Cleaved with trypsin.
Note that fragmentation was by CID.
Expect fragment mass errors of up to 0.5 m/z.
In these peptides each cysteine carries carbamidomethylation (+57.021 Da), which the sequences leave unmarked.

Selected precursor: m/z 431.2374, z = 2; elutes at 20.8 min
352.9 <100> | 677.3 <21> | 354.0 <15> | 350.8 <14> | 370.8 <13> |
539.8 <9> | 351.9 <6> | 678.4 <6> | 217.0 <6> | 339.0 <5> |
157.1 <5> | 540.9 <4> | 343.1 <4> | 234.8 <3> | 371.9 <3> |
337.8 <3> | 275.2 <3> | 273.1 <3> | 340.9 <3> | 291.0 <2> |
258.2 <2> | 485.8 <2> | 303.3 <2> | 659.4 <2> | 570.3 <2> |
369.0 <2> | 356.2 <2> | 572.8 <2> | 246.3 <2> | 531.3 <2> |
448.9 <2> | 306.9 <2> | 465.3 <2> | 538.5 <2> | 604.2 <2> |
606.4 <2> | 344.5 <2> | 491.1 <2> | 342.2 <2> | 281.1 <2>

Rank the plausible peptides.
AIADDTKK, 90%

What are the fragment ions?
352.9 = b4-H2O+, 677.3 = y6+, 354.0 = b4-H2O+ isotope, 370.8 = b4+, 678.4 = y6+ isotope, 339.0 = y6++, 343.1 = a4+, 371.9 = b4+ isotope, 275.2 = y2+

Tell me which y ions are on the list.
y2 and y6.

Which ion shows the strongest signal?
m/z 352.9 is due to b4-H2O+, that is, the first 4 residues (AIAD), charge 1+ after loss of water.

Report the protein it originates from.
ATP synthase subunit alpha (atpA, Q6MGM5, Bdellovibrio bacteriovorus), residues 482 to 489.